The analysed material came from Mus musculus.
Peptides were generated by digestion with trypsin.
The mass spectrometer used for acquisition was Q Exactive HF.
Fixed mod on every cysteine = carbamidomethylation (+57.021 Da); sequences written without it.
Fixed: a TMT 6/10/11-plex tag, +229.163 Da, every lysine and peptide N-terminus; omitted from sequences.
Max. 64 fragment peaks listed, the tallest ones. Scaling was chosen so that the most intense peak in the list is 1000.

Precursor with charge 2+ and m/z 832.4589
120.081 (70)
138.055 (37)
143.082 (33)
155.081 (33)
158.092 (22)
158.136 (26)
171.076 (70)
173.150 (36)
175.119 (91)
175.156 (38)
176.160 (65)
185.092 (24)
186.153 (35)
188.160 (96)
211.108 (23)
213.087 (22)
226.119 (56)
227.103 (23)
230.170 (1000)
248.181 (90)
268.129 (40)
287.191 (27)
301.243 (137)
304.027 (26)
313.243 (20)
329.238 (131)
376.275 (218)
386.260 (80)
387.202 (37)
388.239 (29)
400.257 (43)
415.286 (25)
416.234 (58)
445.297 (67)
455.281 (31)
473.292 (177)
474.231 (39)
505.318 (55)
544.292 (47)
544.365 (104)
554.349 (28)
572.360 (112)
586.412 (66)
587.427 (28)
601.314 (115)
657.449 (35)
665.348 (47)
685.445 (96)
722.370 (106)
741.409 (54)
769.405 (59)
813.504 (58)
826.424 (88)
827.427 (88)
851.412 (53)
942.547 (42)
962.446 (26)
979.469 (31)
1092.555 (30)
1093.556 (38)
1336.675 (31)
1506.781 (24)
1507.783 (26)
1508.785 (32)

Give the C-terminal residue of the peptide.
K = lysine.

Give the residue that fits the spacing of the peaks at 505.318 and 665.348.
That is a gap of 160.030, so it matches cysteine (C) with carbamidomethylation (residue mass 160.031).

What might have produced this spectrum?
  VGSVLQEGCEK - 99%

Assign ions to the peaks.
230.17 is whole tag | 376.28 is y1 | 473.29 is b3 | 301.24 is a1 | 329.24 is b1 | 572.36 is b4 | 722.37 is y4 | 544.37 is a4 | 685.45 is b5 | 386.26 is b2 | 445.30 is a3 | 813.50 is b6 | 505.32 is y2 | 851.41 is y5 | 665.35 is y3 | 942.55 is b7 | 1093.56 is y7 iso1 | 657.45 is a5 | 979.47 is y6 | 455.28 is b3-H2O | 1092.56 is y7 | 554.35 is b4-H2O | 962.45 is y6-NH3

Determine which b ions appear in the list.
b1, b2, b3, b4, b5, b6 and b7.

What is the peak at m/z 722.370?
m/z 722.370 is labelled y4, which refers to the last 4 residues (GCEK), charge 1+.

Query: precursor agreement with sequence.
Computed m/z 832.4581, giving +1.0 ppm error.